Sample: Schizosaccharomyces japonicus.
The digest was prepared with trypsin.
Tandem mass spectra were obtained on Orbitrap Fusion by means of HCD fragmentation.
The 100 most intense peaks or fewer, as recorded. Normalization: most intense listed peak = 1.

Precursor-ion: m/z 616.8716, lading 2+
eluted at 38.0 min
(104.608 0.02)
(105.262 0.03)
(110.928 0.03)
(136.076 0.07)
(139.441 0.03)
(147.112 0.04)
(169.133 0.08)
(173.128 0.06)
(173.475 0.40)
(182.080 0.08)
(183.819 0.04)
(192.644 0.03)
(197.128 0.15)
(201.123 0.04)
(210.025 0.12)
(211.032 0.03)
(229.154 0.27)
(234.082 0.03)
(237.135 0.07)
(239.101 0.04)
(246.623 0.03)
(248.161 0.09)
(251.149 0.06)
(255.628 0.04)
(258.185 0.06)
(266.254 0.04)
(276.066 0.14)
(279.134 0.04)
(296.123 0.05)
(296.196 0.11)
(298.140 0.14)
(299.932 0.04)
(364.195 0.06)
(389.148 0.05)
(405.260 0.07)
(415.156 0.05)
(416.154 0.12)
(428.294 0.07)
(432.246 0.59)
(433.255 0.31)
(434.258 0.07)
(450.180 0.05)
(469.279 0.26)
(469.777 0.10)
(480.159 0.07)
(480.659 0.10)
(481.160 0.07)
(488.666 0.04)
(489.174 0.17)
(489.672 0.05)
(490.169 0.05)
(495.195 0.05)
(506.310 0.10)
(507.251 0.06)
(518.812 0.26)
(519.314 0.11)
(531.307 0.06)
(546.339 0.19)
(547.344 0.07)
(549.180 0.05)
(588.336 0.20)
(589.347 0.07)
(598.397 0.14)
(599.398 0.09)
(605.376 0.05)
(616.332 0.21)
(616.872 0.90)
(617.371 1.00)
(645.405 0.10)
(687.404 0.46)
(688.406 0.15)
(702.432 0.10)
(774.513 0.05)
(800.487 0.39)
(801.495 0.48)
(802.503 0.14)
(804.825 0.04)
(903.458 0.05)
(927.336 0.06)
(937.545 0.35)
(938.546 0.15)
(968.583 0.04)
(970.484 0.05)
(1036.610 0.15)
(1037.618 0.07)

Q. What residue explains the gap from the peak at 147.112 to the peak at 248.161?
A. The spacing comes out at 101.049. That corresponds to threonine (T), residue mass 101.048.

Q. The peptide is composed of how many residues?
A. 12 residues.

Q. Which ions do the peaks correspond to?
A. 147.112 (y1 +K); 248.161 (y2 +T); 432.246 (y4 +PS); 531.307 (y5 +V); 588.336 (y6 +G); 687.404 (y7 +V); 800.487 (y8 +I); 937.545 (y9 +H); 469.279 (y9^2); 1036.610 (y10 +V); 518.812 (y10^2); 197.128 (b2 +PV); 296.196 (b3 +V); 433.255 (b4 +H); 546.339 (b5 +I); 645.405 (b6 +V); 702.432 (b7 +G); 801.495 (b8 +V); 169.133 (a2); 405.260 (a4); 616.872 (parent^2); 237.135 (VH internal); 251.149 (HI internal); 434.258 (b4 isotope); 469.777 (y9^2 isotope); 519.314 (y10^2 isotope); 547.344 (b5 isotope); 617.371 (parent^2 isotope); 688.406 (y7 isotope); 802.503 (b8 isotope); 938.546 (y9 isotope); 1037.618 (y10 isotope)

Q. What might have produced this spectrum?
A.
#1 PVVHIVGVPSTK (prob. 0.99)

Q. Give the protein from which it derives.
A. Pyruvate decarboxylase (SJAG_04842, B6K7W8), residues 98 to 109 (not unique: other genes encoding it, 1).

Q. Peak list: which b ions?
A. b2, b3, b4, b5, b6, b7 and b8.

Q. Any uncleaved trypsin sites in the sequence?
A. Zero.